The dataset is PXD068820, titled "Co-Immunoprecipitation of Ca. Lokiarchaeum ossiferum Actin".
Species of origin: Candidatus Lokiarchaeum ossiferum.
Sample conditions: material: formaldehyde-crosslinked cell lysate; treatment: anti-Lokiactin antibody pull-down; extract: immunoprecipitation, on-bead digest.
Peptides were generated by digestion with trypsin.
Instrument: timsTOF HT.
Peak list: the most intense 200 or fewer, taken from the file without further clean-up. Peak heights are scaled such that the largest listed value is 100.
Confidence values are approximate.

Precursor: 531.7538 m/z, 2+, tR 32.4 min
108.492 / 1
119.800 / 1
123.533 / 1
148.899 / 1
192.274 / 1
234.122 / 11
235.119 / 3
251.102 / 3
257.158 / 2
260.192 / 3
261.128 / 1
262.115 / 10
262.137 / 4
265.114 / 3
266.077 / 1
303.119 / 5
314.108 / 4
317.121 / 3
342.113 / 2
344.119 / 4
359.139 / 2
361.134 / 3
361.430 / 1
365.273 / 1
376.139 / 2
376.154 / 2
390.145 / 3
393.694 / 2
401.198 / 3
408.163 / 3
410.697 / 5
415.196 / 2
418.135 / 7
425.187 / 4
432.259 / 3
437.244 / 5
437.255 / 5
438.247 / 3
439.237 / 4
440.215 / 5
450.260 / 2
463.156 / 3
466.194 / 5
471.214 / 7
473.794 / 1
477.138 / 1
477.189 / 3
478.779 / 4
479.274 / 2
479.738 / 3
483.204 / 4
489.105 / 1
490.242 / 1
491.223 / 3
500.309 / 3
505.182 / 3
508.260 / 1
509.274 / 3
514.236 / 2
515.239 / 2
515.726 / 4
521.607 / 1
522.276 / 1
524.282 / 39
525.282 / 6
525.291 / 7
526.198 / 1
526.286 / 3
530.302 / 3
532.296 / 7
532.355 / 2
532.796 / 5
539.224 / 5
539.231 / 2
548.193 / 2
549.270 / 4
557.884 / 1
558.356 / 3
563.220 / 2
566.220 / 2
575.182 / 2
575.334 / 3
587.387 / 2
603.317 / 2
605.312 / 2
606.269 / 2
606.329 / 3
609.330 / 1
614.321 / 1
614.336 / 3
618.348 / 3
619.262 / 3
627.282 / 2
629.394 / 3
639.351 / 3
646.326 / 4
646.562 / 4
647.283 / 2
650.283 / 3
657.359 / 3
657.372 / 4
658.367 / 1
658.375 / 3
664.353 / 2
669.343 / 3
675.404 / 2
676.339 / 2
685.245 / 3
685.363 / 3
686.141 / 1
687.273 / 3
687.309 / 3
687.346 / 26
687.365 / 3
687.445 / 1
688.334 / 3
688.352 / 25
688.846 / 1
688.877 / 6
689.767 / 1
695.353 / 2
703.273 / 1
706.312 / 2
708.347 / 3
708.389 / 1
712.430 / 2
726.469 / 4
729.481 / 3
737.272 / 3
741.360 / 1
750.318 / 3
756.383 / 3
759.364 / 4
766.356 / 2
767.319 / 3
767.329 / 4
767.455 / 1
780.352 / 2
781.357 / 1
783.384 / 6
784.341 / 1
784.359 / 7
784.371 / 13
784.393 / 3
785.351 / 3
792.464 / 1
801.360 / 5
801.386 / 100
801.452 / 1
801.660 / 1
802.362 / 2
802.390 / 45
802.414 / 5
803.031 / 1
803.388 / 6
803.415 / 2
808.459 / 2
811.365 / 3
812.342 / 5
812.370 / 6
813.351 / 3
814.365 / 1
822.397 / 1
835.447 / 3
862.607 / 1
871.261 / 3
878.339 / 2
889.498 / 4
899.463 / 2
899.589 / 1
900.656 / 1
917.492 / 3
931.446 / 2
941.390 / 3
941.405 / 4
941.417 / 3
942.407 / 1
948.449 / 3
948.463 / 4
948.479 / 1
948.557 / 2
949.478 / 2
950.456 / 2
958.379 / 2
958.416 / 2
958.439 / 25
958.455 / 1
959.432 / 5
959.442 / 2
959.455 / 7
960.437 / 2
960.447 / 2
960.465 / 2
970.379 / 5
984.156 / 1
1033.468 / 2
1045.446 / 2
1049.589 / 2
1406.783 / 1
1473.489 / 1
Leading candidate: NFNYSYVR
Confidence: 99%
Modifications: none; Chemical formula: C49H67N13O14; Mass error: +0.0 ppm; Share of listed intensity explained: 30%; Bond coverage: 5 of 7; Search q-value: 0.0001; Protein: Ribonuclease FAU-1 (NEF87_004668, A0ABY6HXX9); Species: Candidatus Lokiarchaeum; Order taken from the database: Y6-R8
Peak annotations:
ion	m/z
a2	234.122
y2-NH3	257.158
b2	262.115
b3-NH3	359.139
y6^2	401.198
y3	437.255
y4	524.282
y4 iso1	525.282
y4 iso1	525.291
y4 iso2	526.286
b4	539.224
y5-H2O	669.343
y5	687.346
y6-H2O	783.384
y6-NH3	784.359
y6	801.386
y7	948.463